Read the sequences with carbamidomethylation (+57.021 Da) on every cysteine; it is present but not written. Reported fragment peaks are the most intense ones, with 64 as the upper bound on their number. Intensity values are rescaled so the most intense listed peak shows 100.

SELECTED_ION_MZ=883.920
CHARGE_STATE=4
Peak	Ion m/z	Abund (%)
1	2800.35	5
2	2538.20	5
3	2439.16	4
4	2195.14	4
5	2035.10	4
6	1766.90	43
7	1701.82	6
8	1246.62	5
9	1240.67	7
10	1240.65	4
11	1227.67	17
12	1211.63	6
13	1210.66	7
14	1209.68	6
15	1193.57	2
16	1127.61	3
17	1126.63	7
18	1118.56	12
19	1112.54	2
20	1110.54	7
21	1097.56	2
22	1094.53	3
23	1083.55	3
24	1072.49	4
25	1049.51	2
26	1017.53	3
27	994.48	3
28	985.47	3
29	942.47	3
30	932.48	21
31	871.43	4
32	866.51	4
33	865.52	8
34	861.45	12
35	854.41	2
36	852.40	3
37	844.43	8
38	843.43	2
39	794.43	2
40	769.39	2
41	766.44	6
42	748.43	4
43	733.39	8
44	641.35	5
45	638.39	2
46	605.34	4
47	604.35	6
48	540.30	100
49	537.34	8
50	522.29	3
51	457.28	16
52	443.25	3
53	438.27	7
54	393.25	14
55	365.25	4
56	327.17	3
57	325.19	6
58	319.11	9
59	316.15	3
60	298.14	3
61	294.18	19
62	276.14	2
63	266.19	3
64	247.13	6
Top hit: TGCVDTVYVVTNDLHHEAFQQWAQEFPNVK
ID confidence: probable
Other contenders: -
Modifications: only the fixed ones
Elemental formula: C158H230N42O49S
Calculated mass: 3531.6518 Da
Share of listed intensity explained: 25%
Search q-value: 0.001
Protein match: Uncharacterized protein LOC678627 (si:busm1-211o13.10, Q1RM52)
Protein's organism: Danio rerio
Precursor neutral mass: 3531.651 Da
Order not shown by the fragments: T1-C3, V4-V7, Y8-V9, T11-N12, D13-Q20, P27-K30
Fragment ions:
298.14  internal VDT-H2O
316.15  internal VDT
319.11  b3
457.28  y4
604.35  y5
733.39  y6
843.43  y7-H2O
844.43  y7-NH3
852.40  y14-H2O²⁺
861.45  y7
932.48  y8
1094.53  b10
1112.54  y18²⁺
1118.56  y9
1246.62  y10
2439.16  y20
2538.20  y21
2800.35  y23

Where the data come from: The origin of the sample is Danio rerio. Conditions of this sample: material: regenerating mandible tissue. Digestion enzyme: trypsin. Spectra were acquired on Q Exactive HF. Charge deconvolution was applied to those fragments whose charge was readable.